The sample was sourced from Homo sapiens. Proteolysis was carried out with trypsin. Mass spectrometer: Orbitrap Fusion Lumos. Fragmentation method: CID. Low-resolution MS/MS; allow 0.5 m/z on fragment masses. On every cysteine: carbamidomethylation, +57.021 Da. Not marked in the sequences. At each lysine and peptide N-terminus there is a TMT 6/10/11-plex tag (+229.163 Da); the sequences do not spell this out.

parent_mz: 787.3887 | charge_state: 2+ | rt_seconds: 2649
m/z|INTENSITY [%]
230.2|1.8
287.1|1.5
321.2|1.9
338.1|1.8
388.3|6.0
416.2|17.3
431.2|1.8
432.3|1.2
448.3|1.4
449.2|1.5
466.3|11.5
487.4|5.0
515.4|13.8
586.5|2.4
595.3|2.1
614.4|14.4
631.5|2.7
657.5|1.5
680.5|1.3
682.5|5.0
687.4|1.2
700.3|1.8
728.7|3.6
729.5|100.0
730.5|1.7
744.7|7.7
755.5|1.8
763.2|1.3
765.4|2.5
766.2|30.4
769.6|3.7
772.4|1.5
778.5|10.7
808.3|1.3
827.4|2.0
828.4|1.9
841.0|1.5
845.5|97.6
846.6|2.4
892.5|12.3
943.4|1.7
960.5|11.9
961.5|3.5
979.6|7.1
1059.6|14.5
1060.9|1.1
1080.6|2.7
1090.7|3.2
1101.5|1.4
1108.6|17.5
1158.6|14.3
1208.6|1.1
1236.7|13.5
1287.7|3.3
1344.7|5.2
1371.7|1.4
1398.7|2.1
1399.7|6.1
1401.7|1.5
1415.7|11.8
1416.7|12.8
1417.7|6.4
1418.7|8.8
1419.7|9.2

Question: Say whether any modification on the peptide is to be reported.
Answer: No, nothing to report.

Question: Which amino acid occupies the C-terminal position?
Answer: Arginine (R).

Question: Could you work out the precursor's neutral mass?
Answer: M = (m/z − 1.00728) × 2 = 1572.763 Da.

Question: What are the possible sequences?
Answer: GEVVDYSEQYR
Estimated confidence: 0.99

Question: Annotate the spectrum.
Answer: 388.3 is a2; 416.2 is b2; 466.3 is y3; 487.4 is a3; 515.4 is b3; 586.5 is a4; 595.3 is y4; 614.4 is b4; 682.5 is y5; 729.5 is b5; 730.5 is b5 iso1; 778.5 is p-H2O^2+; 827.4 is y6-H2O; 845.5 is y6; 846.6 is y6 iso1; 892.5 is b6; 960.5 is y7; 979.6 is b7; 1059.6 is y8; 1080.6 is a8; 1090.7 is b8-H2O; 1108.6 is b8; 1158.6 is y9; 1236.7 is b9; 1287.7 is y10; 1399.7 is b10

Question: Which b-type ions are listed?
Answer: b2, b3, b4, b5, b6, b7, b8, b9 and b10.

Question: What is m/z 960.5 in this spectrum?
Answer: At m/z 960.5 the ion is y7, which denotes the last 7 residues (DYSEQYR), charge 1+.

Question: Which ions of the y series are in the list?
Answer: y3, y4, y5, y6, y7, y8, y9 and y10.